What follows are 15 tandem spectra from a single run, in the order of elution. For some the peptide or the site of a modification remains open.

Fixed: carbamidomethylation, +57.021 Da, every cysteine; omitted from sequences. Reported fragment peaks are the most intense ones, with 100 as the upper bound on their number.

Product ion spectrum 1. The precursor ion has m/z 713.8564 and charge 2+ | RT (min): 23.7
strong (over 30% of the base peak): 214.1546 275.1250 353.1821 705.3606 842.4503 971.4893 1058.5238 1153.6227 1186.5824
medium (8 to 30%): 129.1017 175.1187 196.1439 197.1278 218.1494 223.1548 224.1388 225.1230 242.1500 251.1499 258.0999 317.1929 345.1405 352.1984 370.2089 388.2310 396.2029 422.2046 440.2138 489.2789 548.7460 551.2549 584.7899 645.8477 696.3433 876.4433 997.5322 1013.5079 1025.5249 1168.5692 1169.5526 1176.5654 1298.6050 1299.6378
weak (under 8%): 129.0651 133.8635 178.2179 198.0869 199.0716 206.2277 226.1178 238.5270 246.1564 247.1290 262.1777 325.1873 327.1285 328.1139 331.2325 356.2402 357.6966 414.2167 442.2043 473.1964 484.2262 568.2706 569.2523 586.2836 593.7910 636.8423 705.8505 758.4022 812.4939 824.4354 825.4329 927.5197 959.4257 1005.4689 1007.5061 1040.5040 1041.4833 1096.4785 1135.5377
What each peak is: {"y2 +AK": 218.15, "y3 +L": 331.23, "y8": 876.44, "y9 +H": 1013.51, "y10 +Y": 1176.57, "b2 +HL": 251.15, "b3 +Y": 414.22, "b8^2": 484.23, "b9 +E": 1096.48, "b9^2": 548.75, "y1-H2O": 129.10, "b3-H2O": 396.20, "a2": 223.15}
Possible sequences:
1. HLYHSSQNELAK (highly likely)
Monoisotopic mass: 1425.7001 Da
Error: -1.3 ppm
Matched intensity: 14%
Likely interfering peptide: QLQSEQPQTAAAR [z=2] - y1 175.12, b2 242.15, y2 246.16, y3 317.19, b3 370.21, y4 388.23, y5 489.28, b5 586.28, y8 842.45, y9 971.49, b9 1040.50, y10 1058.52, y11 1186.58

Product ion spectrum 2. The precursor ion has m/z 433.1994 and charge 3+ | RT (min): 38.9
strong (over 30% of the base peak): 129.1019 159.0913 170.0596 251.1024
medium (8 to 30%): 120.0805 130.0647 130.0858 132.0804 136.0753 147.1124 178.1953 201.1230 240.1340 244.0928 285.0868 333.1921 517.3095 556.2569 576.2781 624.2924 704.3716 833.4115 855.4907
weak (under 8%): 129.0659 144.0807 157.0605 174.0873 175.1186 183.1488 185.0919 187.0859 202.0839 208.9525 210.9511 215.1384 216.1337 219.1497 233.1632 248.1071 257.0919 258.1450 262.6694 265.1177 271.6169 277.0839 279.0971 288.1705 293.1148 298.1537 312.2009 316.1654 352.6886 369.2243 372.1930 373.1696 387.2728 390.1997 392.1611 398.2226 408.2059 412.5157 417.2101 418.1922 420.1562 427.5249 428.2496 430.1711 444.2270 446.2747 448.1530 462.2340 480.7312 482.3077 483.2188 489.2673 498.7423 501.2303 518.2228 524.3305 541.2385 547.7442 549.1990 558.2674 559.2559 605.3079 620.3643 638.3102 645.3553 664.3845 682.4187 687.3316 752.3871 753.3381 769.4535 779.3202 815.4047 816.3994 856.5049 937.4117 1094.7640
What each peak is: {"y1 +K": 147.11, "y2 +W": 333.19, "y3 +E": 462.23, "y4 +N": 576.28, "y5 +K": 704.37, "y5^2": 352.69, "y6 +E": 833.41, "y6^2": 417.21, "y7^2 +Y": 498.74, "y8^2 +D": 556.26, "y1-H2O": 129.10, "y1-NH3": 130.09, "y2-NH3": 316.17, "y3-H2O": 444.23, "y4-H2O": 558.27, "y4-NH3": 559.26, "y6-H2O": 815.40, "y6-H2O^2": 408.21, "y8-NH3^2": 547.74, "parent-NH3^3": 427.52, "NEW internal": 430.17, "EKNE internal": 501.23, "immonium Y": 136.08, "immonium W": 159.09}
Possible sequences:
1. WDYEKNEWK (almost certain)
Monoisotopic mass: 1296.5775 Da
Error: -0.9 ppm
Matched intensity: 39%

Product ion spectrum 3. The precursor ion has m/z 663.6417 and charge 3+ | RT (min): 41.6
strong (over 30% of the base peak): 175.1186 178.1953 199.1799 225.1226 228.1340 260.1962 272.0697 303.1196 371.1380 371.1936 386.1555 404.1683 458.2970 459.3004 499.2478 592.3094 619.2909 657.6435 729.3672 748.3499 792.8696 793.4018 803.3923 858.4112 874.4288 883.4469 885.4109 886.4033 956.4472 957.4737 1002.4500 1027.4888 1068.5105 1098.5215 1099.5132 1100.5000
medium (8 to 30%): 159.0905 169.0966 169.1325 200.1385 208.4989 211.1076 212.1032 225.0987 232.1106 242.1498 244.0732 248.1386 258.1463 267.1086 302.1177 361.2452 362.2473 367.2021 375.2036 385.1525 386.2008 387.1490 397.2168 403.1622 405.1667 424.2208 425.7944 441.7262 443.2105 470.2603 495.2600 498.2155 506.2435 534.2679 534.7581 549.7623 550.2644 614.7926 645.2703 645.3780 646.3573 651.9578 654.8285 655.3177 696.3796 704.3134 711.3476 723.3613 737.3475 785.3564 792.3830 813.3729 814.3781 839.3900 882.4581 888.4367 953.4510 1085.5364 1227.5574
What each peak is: {"y6": 748.35, "y7 +H": 885.41, "y7^2": 443.21, "y8 +A": 956.45, "y9 +A": 1027.49, "y10 +A": 1098.52, "y10^2": 549.76, "y11 +E": 1227.56, "y13^2 +FV": 737.35, "y2-NH3": 258.15, "y3-NH3": 386.20, "y14-H2O^2": 792.38, "y14-NH3^2": 792.87, "b2-NH3": 272.07, "b3-NH3": 371.14, "b4-H2O": 498.22, "b5-H2O": 645.27, "parent-H2O^3": 657.64, "VEAA internal": 371.19, "VQF internal": 375.20, "y10^2 M+1": 550.26}
Possible sequences:
1. QCVQFVEAAAHESEQQK (highly likely)
Monoisotopic mass: 1987.9058 Da
Error: -1.3 ppm
Matched intensity: 23%

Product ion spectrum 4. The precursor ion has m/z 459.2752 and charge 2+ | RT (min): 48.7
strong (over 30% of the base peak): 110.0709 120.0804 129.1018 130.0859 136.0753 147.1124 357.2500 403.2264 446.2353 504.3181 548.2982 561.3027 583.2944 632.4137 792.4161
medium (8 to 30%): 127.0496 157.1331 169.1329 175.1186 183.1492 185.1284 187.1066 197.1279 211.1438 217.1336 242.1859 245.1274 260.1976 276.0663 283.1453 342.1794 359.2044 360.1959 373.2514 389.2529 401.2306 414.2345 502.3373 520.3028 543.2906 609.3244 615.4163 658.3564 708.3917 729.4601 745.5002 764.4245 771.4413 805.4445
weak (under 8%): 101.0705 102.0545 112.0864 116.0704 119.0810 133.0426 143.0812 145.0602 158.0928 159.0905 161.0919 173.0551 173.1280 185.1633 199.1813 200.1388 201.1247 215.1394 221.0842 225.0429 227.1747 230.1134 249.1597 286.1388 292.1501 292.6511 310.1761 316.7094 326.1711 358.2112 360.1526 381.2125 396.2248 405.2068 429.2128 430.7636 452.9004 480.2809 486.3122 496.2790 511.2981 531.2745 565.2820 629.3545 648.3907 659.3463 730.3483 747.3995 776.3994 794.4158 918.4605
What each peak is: {"y1 +K": 147.11, "y2 +L": 260.20, "y3 +P": 357.25, "y4 +F": 504.32, "y5 +K": 632.41, "y5^2": 316.71, "y6 +L": 745.50, "y6^2": 373.25, "y7^2 +D": 430.76, "b2 +GD": 173.06, "b3 +L": 286.14, "b4 +K": 414.23, "b5 +F": 561.30, "b6 +P": 658.36, "b7 +L": 771.44, "y1-H2O": 129.10, "y1-NH3": 130.09, "y2-H2O": 242.19, "b4-H2O": 396.22, "b5-H2O": 543.29, "a2": 145.06, "FPL internal": 358.21, "LKF internal": 389.25, "immonium F": 120.08}
Possible sequences:
1. GDLKFPLK (almost certain)
Monoisotopic mass: 916.5382 Da
Error: -2.6 ppm
Matched intensity: 37%

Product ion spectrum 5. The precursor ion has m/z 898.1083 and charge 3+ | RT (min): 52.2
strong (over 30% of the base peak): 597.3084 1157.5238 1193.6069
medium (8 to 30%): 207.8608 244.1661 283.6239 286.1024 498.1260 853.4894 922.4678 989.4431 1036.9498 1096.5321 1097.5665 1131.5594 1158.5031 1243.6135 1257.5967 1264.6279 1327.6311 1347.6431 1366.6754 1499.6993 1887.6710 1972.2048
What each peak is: {"y2 +PK": 244.17, "y11": 1193.61, "y11^2": 597.31, "b8": 989.44, "b10 +PA": 1157.52, "b12 +VA": 1327.63, "b14 +TA": 1499.70, "b3-H2O": 286.10}
Possible sequences:
1. SSEVWRDEPAVATAPPGRPQEMGPK (highly likely)
Monoisotopic mass: 2691.3075 Da
Error: -1.6 ppm
Matched intensity: 53%

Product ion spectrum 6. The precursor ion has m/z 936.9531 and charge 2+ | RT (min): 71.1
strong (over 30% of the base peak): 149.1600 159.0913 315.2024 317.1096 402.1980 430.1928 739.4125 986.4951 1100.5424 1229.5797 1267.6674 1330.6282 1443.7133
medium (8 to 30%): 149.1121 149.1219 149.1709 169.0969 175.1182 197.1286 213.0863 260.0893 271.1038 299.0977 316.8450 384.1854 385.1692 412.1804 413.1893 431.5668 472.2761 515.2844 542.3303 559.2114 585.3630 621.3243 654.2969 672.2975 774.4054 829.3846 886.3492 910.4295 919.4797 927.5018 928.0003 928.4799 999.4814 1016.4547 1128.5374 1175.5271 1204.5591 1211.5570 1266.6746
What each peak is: {"y3 +PAK": 315.20, "y6 +GGI": 542.33, "y10": 986.50, "y11 +N": 1100.54, "y12 +E": 1229.58, "y13 +T": 1330.63, "y14 +I": 1443.71, "b3 +SGD": 260.09, "b4 +G": 317.11, "b5 +I": 430.19, "b4-H2O": 299.10, "b5-H2O": 412.18, "a5": 402.20, "PA internal": 169.10, "PD internal": 213.09}
Possible sequences:
1. SGDGIITENPDTMGGIPAK (almost certain)
Monoisotopic mass: 1871.8935 Da
Error: -1.0 ppm
Matched intensity: 51%

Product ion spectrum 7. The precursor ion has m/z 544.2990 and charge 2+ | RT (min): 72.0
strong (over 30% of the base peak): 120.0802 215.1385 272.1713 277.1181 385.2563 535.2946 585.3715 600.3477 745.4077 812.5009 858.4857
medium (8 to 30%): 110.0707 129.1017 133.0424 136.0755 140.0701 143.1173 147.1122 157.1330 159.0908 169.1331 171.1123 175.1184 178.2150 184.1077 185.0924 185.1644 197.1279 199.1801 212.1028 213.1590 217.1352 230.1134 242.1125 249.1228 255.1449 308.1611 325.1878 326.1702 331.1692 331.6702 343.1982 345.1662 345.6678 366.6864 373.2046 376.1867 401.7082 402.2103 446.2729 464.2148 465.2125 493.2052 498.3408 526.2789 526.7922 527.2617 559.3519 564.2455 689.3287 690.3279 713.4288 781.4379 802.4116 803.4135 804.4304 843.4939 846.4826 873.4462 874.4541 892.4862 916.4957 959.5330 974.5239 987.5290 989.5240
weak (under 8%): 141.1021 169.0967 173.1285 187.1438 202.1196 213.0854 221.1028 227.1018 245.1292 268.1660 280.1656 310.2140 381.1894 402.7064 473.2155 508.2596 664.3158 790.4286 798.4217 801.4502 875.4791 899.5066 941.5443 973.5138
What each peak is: {"y1 +R": 175.12, "y2 +P": 272.17, "y3 +L": 385.26, "y4 +L": 498.34, "y5 +S": 585.37, "y6 +C": 745.41, "y6^2": 373.20, "y7 +L": 858.49, "y8 +T": 959.53, "b2 +QT": 230.11, "b3 +L": 343.20, "y2-NH3": 255.14, "b2-H2O": 212.10, "b2-NH3": 213.09, "b3-H2O": 325.19, "b3-NH3": 326.17, "b7-H2O": 798.42, "a2": 202.12, "parent-H2O^2": 535.29, "immonium C(cam)": 133.04}
Possible sequences:
1. QTLCSLLPR (almost certain)
Monoisotopic mass: 1086.5856 Da
Error: -1.9 ppm
Matched intensity: 34%
Likely interfering peptide: FEVIPQSIR [z=2] - b2 277.12, b3 376.19, y5 600.35, y6 713.43, y7 812.50, y8 941.54

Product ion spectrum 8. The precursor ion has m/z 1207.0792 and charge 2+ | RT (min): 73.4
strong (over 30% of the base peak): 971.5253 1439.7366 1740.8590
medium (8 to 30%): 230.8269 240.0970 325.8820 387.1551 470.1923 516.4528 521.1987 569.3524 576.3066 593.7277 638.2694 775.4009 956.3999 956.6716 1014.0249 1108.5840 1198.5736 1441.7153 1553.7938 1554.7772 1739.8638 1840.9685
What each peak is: {"y6": 576.31, "y8 +AQ": 775.40, "y10 +PV": 971.53, "y11 +H": 1108.58, "y14 +PSF": 1439.74, "y15 +N": 1553.79, "y16 +W": 1739.86, "y19^2 +TSV": 1014.02, "b3 +EQE": 387.16, "b2-H2O": 240.10, "b4-H2O": 470.19, "b8-H2O": 956.40, "parent-NH3^2": 1198.57, "y16 M+1": 1740.86}
Possible sequences:
1. EQETSVWNPSFHPVAQGSLGSR (highly likely)
Monoisotopic mass: 2412.1458 Da
Error: -0.8 ppm
Matched intensity: 74%

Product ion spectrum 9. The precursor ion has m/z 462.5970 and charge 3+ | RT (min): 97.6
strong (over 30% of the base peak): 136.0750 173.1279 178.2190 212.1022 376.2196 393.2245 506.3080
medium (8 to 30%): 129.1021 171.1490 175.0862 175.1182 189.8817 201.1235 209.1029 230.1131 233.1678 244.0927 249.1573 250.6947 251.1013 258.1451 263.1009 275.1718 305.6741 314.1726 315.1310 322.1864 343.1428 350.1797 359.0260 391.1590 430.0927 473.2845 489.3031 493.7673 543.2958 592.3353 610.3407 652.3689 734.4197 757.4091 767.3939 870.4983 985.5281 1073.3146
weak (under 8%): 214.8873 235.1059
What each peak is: {"y2 +QK": 275.17, "y3 +T": 376.22, "y4 +L": 489.30, "y5 +Y": 652.37, "y6 +D": 767.39, "b2 +AH": 209.10, "b3 +L": 322.19, "b4 +A": 393.22, "b5 +L": 506.31, "b7 +ID": 734.42, "y1-H2O": 129.10, "y2-NH3": 258.15, "immonium Y": 136.08}
Possible sequences:
1. AHLALIDYLTQK (almost certain)
Monoisotopic mass: 1384.7715 Da
Error: -1.6 ppm
Matched intensity: 35%

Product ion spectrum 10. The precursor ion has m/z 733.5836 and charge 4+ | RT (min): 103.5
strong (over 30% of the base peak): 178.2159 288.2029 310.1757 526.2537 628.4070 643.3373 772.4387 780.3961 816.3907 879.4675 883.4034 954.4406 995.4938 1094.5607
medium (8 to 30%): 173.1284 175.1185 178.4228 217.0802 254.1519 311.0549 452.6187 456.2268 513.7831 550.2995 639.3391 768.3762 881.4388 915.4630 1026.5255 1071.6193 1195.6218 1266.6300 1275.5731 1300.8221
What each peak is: {"y2 +YK": 310.18, "y4 +TD": 526.25, "y5 +L": 639.34, "y6 +E": 768.38, "y7 +D": 883.40, "y8 +A": 954.44, "b7": 816.39, "b8 +V": 915.46, "b11 +AEC": 1275.57, "b4-NH3": 456.23}
Possible sequences:
1. KMVNVEDVAECPHFSSFADELTDYK (highly likely)
Monoisotopic mass: 2930.3103 Da
Error: -1.7 ppm
Matched intensity: 32%

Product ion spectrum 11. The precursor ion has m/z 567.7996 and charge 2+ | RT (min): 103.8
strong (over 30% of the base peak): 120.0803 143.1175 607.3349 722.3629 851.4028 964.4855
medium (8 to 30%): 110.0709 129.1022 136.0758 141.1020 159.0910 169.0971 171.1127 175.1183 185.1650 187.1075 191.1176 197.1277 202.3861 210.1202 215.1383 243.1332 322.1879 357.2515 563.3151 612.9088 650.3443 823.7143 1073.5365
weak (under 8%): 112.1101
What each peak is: {"y1 +R": 175.12, "y2 +F": 322.19, "y4 +WV": 607.33, "y5 +D": 722.36, "y6 +E": 851.40, "y7 +I": 964.49, "b2 +AV": 171.11, "a2": 143.12, "IE-CO internal": 215.14, "IE internal": 243.13, "immonium F": 120.08, "immonium W": 159.09}
Possible sequences:
1. AVIEDWVFR (almost certain)
Monoisotopic mass: 1133.5869 Da
Error: -2.0 ppm
Matched intensity: 64%

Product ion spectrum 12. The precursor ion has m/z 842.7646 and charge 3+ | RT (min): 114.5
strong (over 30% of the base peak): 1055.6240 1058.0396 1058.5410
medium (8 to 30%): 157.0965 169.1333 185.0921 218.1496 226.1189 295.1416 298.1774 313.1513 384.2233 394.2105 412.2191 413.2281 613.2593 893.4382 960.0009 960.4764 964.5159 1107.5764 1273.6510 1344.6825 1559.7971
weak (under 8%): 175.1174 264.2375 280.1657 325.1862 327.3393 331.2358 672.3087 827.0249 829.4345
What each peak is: {"y2 +AK": 218.15, "y3 +L": 331.24, "y14^2": 829.43, "y18^2": 1058.04, "y19^2 +V": 1107.58, "b2 +SP": 185.09, "b3 +Q": 313.15, "b4 +V": 412.22, "b3-H2O": 295.14, "b4-H2O": 394.21, "a2": 157.10, "a4": 384.22, "PVT-H2O internal": 280.17, "PVT internal": 298.18, "PQV internal": 325.19, "y18^2 M+1": 1058.54}
Possible sequences:
1. SPQVPVTCVDVFRPSNPWELAK (highly likely)
Monoisotopic mass: 2525.2737 Da
Error: -0.7 ppm
Matched intensity: 64%

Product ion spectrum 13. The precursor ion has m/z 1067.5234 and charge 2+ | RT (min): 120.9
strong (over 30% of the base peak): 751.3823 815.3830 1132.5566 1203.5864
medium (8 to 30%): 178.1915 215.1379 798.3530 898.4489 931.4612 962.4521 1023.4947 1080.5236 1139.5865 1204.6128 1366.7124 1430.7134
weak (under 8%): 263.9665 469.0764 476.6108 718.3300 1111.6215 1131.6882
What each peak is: {"y6": 718.33, "y7 +P": 815.38, "y8 +F": 962.45, "y10 +GL": 1132.56, "y11 +A": 1203.59, "y13 +NL": 1430.71, "y14^2 +A": 751.38, "b2 +TL": 215.14, "b9": 931.46, "y7-NH3": 798.35, "y8-CH4SO": 898.45}
Possible sequences:
1. TLMSAEANLAGLFPPNGM(+15.99)QR (highly likely)
Monoisotopic mass: 2133.0347 Da
Error: -1.1 ppm
Matched intensity: 75%

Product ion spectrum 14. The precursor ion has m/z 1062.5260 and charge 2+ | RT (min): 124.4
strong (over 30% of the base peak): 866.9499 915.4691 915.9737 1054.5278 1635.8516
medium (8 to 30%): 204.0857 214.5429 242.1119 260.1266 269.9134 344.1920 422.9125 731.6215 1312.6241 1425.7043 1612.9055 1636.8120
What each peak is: {"y9": 1054.53, "y11 +EE": 1312.62, "y12 +I": 1425.70, "y14 +PL": 1635.85, "y15^2 +P": 866.95, "y16^2 +P": 915.47, "y16^2 M+1": 915.97}
Possible sequences:
1. MYPPPLIEEPAFNVSYTR (highly likely)
Monoisotopic mass: 2123.0398 Da
Error: -1.1 ppm
Matched intensity: 65%

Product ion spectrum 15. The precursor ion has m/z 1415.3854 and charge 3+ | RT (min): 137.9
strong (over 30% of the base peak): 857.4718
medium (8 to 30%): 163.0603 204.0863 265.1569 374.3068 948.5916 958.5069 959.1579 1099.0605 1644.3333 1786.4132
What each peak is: {"y8": 857.47, "y20^2": 1099.06, "b9": 958.51}
Possible sequences:
1. AFVEQVANVVLYSSDYYVKPVAMEEAQEKVPPNSTLTK (about even)

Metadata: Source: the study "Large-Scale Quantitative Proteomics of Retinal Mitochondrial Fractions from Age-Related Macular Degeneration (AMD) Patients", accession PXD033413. Taxonomy: Homo sapiens. Sample conditions: material: retinal pigment epithelium, organelle-enriched fraction; clinical group: no AMD (Minnesota Grading System stage 1). Proteolysis was carried out with trypsin. Instrument | Orbitrap Fusion Lumos.